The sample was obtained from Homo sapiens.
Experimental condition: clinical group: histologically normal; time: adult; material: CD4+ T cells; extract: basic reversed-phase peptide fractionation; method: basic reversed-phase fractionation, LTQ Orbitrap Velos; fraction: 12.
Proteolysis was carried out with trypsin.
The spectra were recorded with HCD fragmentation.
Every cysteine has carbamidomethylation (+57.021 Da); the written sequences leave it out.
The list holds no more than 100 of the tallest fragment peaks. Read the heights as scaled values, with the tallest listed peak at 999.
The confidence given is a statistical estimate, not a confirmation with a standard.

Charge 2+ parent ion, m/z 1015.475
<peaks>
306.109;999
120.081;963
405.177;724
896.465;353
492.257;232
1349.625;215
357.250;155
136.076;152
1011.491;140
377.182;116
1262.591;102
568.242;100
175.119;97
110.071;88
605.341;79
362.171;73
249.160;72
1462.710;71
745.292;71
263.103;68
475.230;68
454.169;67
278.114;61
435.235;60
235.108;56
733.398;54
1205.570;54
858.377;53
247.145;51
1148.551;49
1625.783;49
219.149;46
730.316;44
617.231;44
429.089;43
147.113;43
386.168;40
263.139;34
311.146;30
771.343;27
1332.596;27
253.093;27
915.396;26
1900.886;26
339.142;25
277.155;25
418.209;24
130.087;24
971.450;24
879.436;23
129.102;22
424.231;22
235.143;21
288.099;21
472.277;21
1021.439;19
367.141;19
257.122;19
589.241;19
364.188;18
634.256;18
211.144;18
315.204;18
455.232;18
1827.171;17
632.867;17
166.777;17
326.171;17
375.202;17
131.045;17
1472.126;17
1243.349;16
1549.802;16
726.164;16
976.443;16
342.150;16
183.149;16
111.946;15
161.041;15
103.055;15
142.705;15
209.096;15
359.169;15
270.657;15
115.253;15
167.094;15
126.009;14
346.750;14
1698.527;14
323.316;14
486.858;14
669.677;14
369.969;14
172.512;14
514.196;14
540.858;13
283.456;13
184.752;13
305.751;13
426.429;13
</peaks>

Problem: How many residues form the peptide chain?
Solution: Residue count: 17.

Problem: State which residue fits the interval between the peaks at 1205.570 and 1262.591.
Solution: Peak-to-peak difference 57.021; matches glycine (G), residue mass 57.021.

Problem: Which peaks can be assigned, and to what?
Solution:
- 110.071: imm(H)
- 120.081: imm(F)
- 131.045: a1+
- 136.076: imm(Y)
- 175.119: y1+
- 219.149: FV-CO internal
- 235.143: VY-CO internal
- 247.145: FV internal
- 249.160: YI-CO internal
- 253.093: HD internal
- 263.139: VY internal
- 277.155: YI internal
- 278.114: a2+
- 288.099: b2-H2O+
- 306.109: b2+
- 339.142: SGGH internal
- 364.188: YIS internal
- 377.182: a3+
- 405.177: b3+
- 418.209: y3-NH3+
- 435.235: y3+
- 475.230: y4-NH3+
- 492.257: y4+
- 568.242: b4+
- 605.341: y5+
- 733.398: y6+
- 879.436: y7-NH3+
- 896.465: y7+
- 1011.491: y8+
- 1148.551: y9+
- 1205.570: y10+
- 1262.591: y11+
- 1332.596: y12-NH3+
- 1349.625: y12+
- 1462.710: y13+
- 1625.783: y14+

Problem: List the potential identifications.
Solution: [Carbamyl]-DFVYISGGHDYQIGPYR, probability 99%

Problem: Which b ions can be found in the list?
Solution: b2, b3 and b4.

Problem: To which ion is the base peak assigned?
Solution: m/z 306.109 is due to b2+, that is, the first 2 residues (DF), charge 1+.